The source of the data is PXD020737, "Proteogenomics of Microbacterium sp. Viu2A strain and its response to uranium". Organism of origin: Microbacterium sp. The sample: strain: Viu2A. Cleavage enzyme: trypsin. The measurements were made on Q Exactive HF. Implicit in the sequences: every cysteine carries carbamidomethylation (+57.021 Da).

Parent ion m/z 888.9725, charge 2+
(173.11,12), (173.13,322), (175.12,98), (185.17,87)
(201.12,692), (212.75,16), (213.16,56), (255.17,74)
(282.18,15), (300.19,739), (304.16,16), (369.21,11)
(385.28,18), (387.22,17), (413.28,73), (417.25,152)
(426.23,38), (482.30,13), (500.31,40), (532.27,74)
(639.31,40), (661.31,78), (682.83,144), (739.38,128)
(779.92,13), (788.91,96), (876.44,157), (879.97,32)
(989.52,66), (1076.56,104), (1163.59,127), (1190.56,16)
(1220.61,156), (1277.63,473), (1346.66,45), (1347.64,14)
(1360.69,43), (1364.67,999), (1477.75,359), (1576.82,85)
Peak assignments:
1364.67	y(13)
300.19	b(3)
201.12	b(2)
1277.63	y(12)
1477.75	y(14)
173.13	a(2)
876.44	y(7)
1220.61	y(11)
417.25	y(3)
682.83	y(13)²⁺
739.38	y(14)²⁺
1163.59	y(10)
1076.56	y(9)
175.12	y(1)
788.91	y(15)²⁺
185.17	int(IV-CO)
1576.82	y(15)
661.31	y(5)
532.27	y(4)
413.28	b(4)
989.52	y(8)
213.16	int(IV)
1346.66	y(13)-H2O
1360.69	b(14)
500.31	b(5)
639.31	y(12)²⁺
879.97	precursor-H2O²⁺
385.28	a(4)
304.16	y(2)
282.18	b(3)-H2O
1347.64	y(13)-NH3
482.30	b(5)-H2O
What it could be: {"SIVISGGSSLSKEDIER": "confident, 99%"}
Theoretical neutral mass: 1775.9265 Da
Mass error: +2.2 ppm
Cleavages seen: 14 of 16
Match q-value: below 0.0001